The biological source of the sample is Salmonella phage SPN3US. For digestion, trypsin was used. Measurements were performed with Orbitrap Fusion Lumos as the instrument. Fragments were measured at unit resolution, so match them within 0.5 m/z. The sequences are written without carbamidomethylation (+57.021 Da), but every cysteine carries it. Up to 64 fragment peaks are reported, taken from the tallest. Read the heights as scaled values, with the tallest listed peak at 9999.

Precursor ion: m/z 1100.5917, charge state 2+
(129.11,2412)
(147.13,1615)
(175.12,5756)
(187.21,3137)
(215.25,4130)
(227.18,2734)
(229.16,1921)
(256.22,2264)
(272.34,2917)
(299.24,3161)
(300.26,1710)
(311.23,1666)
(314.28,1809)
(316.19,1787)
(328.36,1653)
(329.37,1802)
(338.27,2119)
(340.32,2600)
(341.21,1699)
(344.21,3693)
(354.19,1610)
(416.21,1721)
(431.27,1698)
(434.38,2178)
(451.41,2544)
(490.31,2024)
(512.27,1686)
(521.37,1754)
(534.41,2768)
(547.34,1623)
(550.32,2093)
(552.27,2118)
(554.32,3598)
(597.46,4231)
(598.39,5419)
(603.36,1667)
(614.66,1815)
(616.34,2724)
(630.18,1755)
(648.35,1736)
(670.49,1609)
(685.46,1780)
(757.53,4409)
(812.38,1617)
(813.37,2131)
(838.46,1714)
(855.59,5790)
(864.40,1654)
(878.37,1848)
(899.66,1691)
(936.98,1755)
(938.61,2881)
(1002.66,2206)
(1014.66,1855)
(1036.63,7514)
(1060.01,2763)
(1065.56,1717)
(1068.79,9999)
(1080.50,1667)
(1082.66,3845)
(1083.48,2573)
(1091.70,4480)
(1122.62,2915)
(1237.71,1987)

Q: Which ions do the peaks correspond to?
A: 175.12 -> y1, 338.27 -> y2, 451.41 -> y3, 550.32 -> y4, 855.59 -> y7, 1002.66 -> y8, 936.98 -> y16^2, 215.25 -> b2, 328.36 -> b3, 899.66 -> b8, 1014.66 -> b9, 757.53 -> b14^2, 434.38 -> y3-NH3, 670.49 -> y5-NH3, 838.46 -> y7-NH3, 187.21 -> a2, 1091.70 -> parent-H2O^2

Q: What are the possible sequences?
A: {"TLISENKLDAIM(ox)PAHVIYR": "almost certain, 99%"}

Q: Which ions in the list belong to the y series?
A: y1, y2, y3, y4, y7, y8 and y16.

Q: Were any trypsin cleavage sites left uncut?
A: 1 missed, following K7.

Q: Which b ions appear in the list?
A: b2, b3, b8, b9 and b14.